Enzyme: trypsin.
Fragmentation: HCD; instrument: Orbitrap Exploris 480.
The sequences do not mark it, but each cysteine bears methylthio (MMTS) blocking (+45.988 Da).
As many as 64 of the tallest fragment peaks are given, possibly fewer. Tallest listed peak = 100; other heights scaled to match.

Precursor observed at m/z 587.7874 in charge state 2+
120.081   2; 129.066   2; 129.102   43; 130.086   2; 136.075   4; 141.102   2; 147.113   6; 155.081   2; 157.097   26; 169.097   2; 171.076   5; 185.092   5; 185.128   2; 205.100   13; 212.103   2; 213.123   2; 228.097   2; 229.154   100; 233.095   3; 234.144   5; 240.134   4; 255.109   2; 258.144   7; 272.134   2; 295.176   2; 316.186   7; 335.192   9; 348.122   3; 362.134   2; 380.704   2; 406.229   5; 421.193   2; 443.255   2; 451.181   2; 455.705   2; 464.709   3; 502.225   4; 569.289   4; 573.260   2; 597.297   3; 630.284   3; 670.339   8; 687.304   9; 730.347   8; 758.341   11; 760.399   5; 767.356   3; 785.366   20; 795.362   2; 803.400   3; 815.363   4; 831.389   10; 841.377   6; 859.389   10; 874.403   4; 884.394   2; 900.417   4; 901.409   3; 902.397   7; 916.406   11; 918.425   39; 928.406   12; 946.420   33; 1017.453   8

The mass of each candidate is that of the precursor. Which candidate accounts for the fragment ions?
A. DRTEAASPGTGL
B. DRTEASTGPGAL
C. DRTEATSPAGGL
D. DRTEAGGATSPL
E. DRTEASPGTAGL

D - DRTEAGGATSPL.

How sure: 0.99
Explained peaks: 229.154 (y2); 255.109 (b2-NH3); 272.134 (b2); 316.186 (y3); 421.193 (b9-H2O++); 464.709 (b10-H2O++); 502.225 (b4); 573.260 (b5); 630.284 (b6); 687.304 (b7); 730.347 (a8); 758.341 (b8); 831.389 (a9); 841.377 (b9-H2O); 859.389 (b9); 918.425 (a10); 928.406 (b10-H2O); 946.420 (b10)